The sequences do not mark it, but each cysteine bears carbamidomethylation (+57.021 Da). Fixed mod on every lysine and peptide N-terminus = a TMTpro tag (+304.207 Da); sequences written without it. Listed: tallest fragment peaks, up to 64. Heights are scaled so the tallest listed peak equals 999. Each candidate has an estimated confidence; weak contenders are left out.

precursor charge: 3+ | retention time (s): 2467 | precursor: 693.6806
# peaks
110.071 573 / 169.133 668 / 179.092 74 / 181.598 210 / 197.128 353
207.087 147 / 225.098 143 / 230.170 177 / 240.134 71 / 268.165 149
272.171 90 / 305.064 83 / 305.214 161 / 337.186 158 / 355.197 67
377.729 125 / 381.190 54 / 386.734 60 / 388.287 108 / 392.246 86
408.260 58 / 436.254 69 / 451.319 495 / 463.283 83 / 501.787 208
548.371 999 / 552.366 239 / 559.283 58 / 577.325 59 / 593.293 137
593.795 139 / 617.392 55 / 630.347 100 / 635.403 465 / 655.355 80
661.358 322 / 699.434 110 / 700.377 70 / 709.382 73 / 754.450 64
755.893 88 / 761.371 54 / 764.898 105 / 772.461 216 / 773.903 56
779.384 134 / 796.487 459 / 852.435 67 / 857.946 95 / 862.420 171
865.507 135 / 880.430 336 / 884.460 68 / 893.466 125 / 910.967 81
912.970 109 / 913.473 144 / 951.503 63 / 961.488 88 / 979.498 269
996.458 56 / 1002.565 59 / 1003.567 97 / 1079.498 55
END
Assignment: SANDSTVHS(+79.97)PFTK 99%
Bonds covered: 10 of 12
Identified fragments: 110.071: imm(H), 305.214: whole tag, 392.246: b1, 451.319: y1, 463.283: b2, 501.787: y6-H3PO4++, 552.366: y2, 577.325: b3, 593.293: b9-H3PO4++, 593.795: b9-H3PO4++ iso1, 699.434: y3, 761.371: b5-H2O, 779.384: b5, 796.487: y4, 852.435: a6, 862.420: b6-H2O, 865.507: y5-H3PO4, 880.430: b6, 951.503: a7, 961.488: b7-H2O, 979.498: b7, 1002.565: y6-H3PO4

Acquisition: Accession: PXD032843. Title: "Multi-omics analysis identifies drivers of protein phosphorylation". The sample was prepared from Mus musculus. The sample: strain: Collaborative Cross strains (mixed in multiplex); material: heart; treatment: fasted 6 hours; extract: Fe-NTA phosphopeptide enrichment; multiplexed samples: male and female mice of 58 Collaborative Cross strains plus pooled reference. Cleaved with trypsin. Ion dissociation was performed by HCD.